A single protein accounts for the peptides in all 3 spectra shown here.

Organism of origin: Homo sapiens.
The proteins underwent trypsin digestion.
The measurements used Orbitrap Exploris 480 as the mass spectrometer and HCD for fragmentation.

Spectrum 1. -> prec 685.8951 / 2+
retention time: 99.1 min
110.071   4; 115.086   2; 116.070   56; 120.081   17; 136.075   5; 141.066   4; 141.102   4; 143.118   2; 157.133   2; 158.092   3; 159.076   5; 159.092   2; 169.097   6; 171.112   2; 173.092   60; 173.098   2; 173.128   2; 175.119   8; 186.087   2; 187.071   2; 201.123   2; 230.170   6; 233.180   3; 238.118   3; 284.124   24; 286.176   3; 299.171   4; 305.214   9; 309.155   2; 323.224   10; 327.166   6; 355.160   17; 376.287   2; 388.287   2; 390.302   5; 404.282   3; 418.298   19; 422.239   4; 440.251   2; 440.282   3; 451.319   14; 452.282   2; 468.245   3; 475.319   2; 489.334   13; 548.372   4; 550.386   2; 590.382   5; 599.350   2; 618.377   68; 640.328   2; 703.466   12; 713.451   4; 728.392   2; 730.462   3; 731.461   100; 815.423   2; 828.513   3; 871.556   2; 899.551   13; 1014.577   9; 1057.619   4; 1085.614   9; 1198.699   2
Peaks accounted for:
* 731.461 = b_4
* 618.377 = b_3
* 173.092 = y_2
* 116.070 = y_1
* 284.124 = PAD internal
* 418.298 = b_1
* 355.160 = PADA internal
* 489.334 = b_2
* 899.551 = b_6
* 703.466 = a_4
* 305.214 = intact tag
* 1085.614 = b_8
* 1014.577 = b_7
* 169.097 = PA internal
* 159.076 = AD-28 internal
* 390.302 = a_1
* 590.382 = a_3
* 141.102 = PA-28 internal
* 713.451 = b_4-18
* 1057.619 = a_8
* 286.176 = y_3
* 468.245 = PADAL internal
* 828.513 = b_5
* 1198.699 = b_9
* 187.071 = AD internal
* 171.112 = LG internal
* 143.118 = LG-28 internal
* 871.556 = a_6
* 640.328 = y_7
Sequence: [TMTpro]-LAELPADALGP
Confidence: near certain

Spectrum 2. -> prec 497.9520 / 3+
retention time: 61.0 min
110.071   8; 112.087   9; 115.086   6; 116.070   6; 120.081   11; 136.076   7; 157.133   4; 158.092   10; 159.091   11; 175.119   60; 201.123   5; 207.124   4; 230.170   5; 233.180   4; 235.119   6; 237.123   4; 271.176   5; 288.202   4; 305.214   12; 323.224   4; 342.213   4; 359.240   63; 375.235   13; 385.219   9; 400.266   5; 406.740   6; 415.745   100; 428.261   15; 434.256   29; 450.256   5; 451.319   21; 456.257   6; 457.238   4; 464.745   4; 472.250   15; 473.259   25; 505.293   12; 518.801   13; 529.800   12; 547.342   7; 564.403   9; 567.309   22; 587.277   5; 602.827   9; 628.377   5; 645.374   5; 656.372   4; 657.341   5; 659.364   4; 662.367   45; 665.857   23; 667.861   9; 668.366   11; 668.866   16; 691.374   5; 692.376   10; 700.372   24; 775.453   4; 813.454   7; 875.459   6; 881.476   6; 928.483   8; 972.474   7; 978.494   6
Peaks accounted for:
* 415.745 = y_7(2+)
* 359.240 = y_3
* 175.119 = y_1
* 662.367 = b_3
* 434.256 = b_1
* 473.259 = y_8(2+)
* 700.372 = y_6-17
* 567.309 = b_7(2+)
* 472.250 = DLSR internal
* 529.800 = y_9(2+)
* 305.214 = intact tag
* 158.092 = y_1-17
* 602.827 = b_8(2+)
* 112.087 = imm(R-17)
* 928.483 = y_8-17
* 547.342 = b_2
* 813.454 = y_7-17
* 456.257 = y_4-18
* 406.740 = y_7-18(2+)
* 201.123 = LS internal
* 271.176 = y_2-17
* 775.453 = b_4
* 457.238 = y_4-17
* 464.745 = y_8-17(2+)
* 342.213 = y_3-17
* 659.364 = b_9(2+)
* 288.202 = y_2
Sequence: [TMTpro]-ELDLSRN[Deamidated]ALR
Confidence: near certain

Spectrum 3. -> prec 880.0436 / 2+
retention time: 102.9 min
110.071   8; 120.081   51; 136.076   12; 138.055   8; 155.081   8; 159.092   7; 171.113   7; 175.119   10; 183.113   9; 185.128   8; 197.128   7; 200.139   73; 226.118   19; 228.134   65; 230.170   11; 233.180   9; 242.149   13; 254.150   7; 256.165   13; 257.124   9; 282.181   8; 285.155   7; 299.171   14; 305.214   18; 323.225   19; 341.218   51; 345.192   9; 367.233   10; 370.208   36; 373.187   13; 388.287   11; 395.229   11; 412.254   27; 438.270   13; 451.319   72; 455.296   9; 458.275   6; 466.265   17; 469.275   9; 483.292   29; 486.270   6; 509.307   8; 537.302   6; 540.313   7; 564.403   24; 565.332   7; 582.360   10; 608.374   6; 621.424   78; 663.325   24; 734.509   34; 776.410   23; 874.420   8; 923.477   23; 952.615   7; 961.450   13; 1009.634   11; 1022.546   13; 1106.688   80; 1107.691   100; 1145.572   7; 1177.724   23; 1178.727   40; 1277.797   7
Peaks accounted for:
* 1107.691 = y_8 isotope
* 1106.688 = y_8
* 621.424 = y_3
* 200.139 = a_2
* 451.319 = y_1
* 228.134 = b_2
* 341.218 = b_3
* 120.081 = imm(F)
* 734.509 = y_4
* 483.292 = b_5
* 412.254 = b_4
* 564.403 = y_2
* 1177.724 = y_9
* 226.118 = APG internal
* 305.214 = intact tag
* 466.265 = b_5-17
* 373.187 = PGAF internal
* 256.165 = IAA internal
* 242.149 = AAV internal
* 1009.634 = y_7
* 395.229 = b_4-17
* 582.360 = b_6
* 455.296 = a_5
* 185.128 = IA internal
* 155.081 = PG internal
* 565.332 = b_6-17
* 171.113 = AV internal
* 952.615 = y_6
* 486.270 = PGAFL internal
Sequence: NLIAAVAPGAFLGLK[TMTpro]
Confidence: near certain

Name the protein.
Insulin-like growth factor-binding protein complex acid labile subunit (IGFALS, P35858).

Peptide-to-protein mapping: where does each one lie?
ELDLSRNALR (222-231), NLIAAVAPGAFLGLK (252-266), LAELPADALGP (470-480).

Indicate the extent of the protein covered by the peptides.
Coverage: 36 of 605 residues, 6%.